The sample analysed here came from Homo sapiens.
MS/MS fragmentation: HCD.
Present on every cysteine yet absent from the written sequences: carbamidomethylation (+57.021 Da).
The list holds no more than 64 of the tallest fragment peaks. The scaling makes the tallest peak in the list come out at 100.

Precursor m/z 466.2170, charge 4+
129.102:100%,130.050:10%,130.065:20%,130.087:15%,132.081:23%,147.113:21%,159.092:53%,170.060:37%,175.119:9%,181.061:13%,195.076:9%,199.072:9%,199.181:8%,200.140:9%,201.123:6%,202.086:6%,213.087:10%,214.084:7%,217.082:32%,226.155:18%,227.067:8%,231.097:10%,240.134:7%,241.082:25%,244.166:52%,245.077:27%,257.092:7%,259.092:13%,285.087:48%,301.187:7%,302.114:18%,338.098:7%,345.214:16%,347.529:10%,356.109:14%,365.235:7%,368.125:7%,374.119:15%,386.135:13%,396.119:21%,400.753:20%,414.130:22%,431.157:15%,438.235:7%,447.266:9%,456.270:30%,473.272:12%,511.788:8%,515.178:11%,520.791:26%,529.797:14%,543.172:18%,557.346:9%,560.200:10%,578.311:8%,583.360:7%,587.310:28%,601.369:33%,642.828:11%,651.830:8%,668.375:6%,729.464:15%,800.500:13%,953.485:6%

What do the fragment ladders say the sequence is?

In neutral form, the 4+ precursor at m/z 466.2170 has a mass of 1860.839 Da.

y series from the C-terminal end, starting value H2O + H+ (19.018):
y1 147.113: +128.095 = K
y2 244.166: +97.053 = P
y3 345.214: +101.048 = T
y4 473.272: +128.058 = Q
y5 601.369: +128.097 = K
y6 729.464: +128.095 = K
y7 800.500: +71.036 = A
Last y -> MH+ (whole peptide): 1061.35 = an unread stretch

With a proton (1.007) as the starting point, the b ladder from the N-terminus reads:
b2 302.114: +301.107 = a gap that may be D + W (this step gives no order)
b3 431.157: +129.043 = E
b4 560.200: +129.043 = E

From b 560.200, y 800.500 and the neutral mass: 502.15 = an unread stretch

Together the steps give <gap 301.107>EE<gap 502.15>AKKQTPK, with each open stretch written as its mass.

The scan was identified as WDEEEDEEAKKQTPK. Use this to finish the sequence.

The gap of 301.107 is WD, calculated 301.106.
The gap of 502.15 is EDEE, calculated 502.155.
The peptide's calculated mass is 1860.838 Da.

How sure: near certain
Fragment ions: 129.102 y1-H2O | 130.087 y1-NH3 | 147.113 y1 | 159.092 imm(W) | 200.140 int AK | 217.082 int DE-CO | 226.155 y2-H2O | 227.067 int DE-H2O | 231.097 int EE-CO | 241.082 int EE-H2O | 244.166 y2 | 245.077 int DE | 259.092 int EE | 301.187 y5^2 | 302.114 b2 | 345.214 y3 | 356.109 int DEE-H2O | 365.235 y6^2 | 374.119 int DEE | 400.753 y7^2 | 431.157 b3 | 456.270 y8-H2O^2 | 473.272 y4 | 520.791 y9-H2O^2 | 529.797 y9^2 | 560.200 b4 | 583.360 y5-H2O | 587.310 y10^2 | 601.369 y5 | 642.828 y11-H2O^2 | 651.830 y11^2 | 729.464 y6 | 800.500 y7